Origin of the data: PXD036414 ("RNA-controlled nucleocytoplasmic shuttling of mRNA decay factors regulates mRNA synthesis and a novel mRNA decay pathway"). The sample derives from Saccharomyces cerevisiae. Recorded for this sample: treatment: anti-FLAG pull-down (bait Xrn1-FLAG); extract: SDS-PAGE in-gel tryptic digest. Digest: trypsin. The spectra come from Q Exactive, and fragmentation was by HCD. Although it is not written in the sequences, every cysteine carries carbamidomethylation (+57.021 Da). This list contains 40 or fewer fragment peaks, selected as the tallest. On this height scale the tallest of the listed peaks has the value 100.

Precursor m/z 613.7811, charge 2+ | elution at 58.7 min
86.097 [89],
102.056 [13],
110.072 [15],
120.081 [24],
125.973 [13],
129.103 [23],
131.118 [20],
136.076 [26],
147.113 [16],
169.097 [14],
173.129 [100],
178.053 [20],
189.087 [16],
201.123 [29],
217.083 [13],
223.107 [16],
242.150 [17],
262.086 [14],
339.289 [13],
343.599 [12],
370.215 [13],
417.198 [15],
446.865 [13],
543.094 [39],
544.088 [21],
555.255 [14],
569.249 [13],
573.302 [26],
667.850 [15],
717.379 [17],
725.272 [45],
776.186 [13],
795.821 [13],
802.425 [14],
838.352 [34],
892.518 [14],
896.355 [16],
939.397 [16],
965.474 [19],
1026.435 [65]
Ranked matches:
1. TVSTLCETCR | probable, 90%
Backbone bonds with an ion: 4 of 9
Species: Saccharomyces cerevisiae
Neutral mass: 1225.548 Da
Ion assignments:
86.097,immonium L/I
102.056,immonium E
173.129,a2
189.087,internal-ST
201.123,b2
262.086,internal-TC
725.272,y5
838.352,y6
939.397,y7
1026.435,y8